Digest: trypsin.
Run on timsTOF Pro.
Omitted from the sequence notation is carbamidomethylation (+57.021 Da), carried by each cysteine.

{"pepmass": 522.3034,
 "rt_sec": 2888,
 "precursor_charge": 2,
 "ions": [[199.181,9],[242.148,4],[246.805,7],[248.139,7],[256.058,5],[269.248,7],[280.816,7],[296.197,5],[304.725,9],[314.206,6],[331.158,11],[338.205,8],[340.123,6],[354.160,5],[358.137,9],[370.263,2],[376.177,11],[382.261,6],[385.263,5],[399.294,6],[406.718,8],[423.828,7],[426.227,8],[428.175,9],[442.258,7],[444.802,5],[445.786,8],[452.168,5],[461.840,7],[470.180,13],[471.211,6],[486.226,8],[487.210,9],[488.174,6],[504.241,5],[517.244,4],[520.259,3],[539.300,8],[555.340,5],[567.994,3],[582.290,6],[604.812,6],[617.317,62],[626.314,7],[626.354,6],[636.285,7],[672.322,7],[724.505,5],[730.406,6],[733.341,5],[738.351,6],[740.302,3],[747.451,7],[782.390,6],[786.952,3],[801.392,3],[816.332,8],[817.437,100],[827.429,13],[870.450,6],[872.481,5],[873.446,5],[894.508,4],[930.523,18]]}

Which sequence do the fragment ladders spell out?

The precursor's neutral mass is 1042.592 Da, given m/z 522.3034 and charge 2+.

From the C-terminus, the y series, with water plus one proton (19.018) as its origin:
y? 376.177: +357.159 = a gap that this step does not resolve
y? 504.241: +128.064 = Q
y? 617.317: +113.076 = L/I
y? 730.406: +113.089 = L/I
y? 817.437: +87.031 = S
y? 930.523: +113.086 = L/I
Gap between the last y ion and the whole peptide (MH+): 113.08 = L/I

Putting the steps together: LLSLLQ[357.159]. This is not a full sequence. L = Leu or Ile.

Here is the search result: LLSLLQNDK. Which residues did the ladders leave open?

- NDK: calculated 357.165, observed 357.159
Total: 1042.602 Da calculated, 1042.592 Da from the precursor.

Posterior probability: 0.99
What each peak is:
| m/z | ion |
|---|---|
| 376.177 | y3 |
| 504.241 | y4 |
| 617.317 | y5 |
| 730.406 | y6 |
| 817.437 | y7 |
| 930.523 | y8 |
| 314.206 | b3 |
| 486.226 | y4-H2O |
| 487.210 | y4-NH3 |
| 296.197 | b3-H2O |
| 199.181 | a2 |
| 242.148 | int. LQ |
| 358.137 | int. QND |